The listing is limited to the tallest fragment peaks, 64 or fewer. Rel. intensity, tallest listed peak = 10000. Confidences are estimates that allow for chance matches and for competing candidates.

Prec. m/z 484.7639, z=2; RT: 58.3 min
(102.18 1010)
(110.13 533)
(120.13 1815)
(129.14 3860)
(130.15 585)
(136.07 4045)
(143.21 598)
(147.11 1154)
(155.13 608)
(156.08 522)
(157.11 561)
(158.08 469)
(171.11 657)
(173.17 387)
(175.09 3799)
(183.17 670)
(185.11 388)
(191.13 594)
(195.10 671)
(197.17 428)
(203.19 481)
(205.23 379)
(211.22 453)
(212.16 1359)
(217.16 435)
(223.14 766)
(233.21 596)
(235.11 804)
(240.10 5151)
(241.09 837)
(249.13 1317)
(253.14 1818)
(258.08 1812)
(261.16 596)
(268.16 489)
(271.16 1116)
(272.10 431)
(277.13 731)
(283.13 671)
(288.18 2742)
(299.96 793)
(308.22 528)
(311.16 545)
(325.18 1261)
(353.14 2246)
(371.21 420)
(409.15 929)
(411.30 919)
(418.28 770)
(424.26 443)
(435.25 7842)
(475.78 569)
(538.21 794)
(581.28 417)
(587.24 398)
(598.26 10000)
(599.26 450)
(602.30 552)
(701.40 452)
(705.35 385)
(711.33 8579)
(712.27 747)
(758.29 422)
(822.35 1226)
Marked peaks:
120.13	imm F
136.07	imm Y
157.11	y1-H2O
175.09	y1
240.10	b2-H2O
258.08	b2
271.16	y2-NH3
288.18	y2
353.14	b3-H2O
371.21	b3
418.28	y3-NH3
435.25	y3
475.78	precursor-H2O^2
581.28	y4-NH3
598.26	y4
599.26	y4 13C
711.33	y5
712.27	y5 13C
822.35	y6-NH3
Peptide: EQLYFLR 0.99
PTMs: none
Share of listed intensity explained: 62%
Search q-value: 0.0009
Order not fixed by the main ion series: E1-Q2

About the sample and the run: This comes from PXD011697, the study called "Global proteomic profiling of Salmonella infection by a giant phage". Sample organism: Salmonella phage SPN3US. Sample details: material: cells; medium: M9CA medium with glucose. Proteins were digested with trypsin. Source instrument: Orbitrap Fusion Lumos. Fragment m/z values are accurate only to about 0.5.